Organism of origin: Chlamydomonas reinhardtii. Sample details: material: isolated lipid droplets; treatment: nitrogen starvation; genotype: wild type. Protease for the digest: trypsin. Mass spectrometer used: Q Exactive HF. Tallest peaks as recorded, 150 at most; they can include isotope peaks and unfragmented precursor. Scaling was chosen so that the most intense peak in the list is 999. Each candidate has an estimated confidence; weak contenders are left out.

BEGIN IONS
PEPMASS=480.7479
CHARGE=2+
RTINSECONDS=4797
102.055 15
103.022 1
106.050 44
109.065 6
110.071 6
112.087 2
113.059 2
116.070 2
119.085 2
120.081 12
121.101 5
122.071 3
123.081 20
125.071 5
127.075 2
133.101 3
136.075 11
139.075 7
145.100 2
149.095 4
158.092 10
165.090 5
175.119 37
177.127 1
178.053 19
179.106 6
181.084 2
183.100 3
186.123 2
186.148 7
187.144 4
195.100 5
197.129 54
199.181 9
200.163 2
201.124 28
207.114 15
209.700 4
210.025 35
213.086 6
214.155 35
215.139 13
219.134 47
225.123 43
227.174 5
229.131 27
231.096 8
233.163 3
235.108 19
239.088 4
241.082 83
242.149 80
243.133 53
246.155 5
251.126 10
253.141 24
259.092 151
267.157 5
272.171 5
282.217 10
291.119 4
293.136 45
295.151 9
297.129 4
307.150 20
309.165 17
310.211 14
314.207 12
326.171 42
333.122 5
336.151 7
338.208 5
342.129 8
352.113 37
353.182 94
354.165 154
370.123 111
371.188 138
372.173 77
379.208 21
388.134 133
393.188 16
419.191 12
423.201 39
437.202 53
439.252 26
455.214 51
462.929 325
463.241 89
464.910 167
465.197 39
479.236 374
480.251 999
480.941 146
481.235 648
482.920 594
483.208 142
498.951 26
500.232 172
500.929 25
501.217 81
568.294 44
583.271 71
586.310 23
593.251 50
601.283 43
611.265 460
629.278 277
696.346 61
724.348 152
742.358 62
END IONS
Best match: QLEEELLS - near certain
Monoisotopic mass: 959.4811 Da
Matched intensity: 33%
Bonds covered: 6 of 7
Taxon: Chlamydomonas reinhardtii
Observed mass: 959.481 Da
Order not fixed by the main ion series: Q1-L2
Ion assignments: 611.27 [b_5-H2O]; 629.28 [b_5]; 500.23 [b_4]; 354.17 [b_3-NH3]; 724.35 [b_6-H2O]; 483.21 [b_4-NH3]; 371.19 [b_3]; 388.13 [int EEE]; 370.12 [int EEE-H2O]; 353.18 [b_3-H2O]; 501.22 [int LEEE]; 242.15 [b_2]; 372.17 [int LEE]; 742.36 [b_6]; 219.13 [y_2]; 106.05 [y_1]; 601.28 [a_5]; 225.12 [b_2-NH3]; 214.16 [a_2]; 201.12 [y_2-H2O]; 102.06 [imm. E]; 314.21 [y_3-H2O]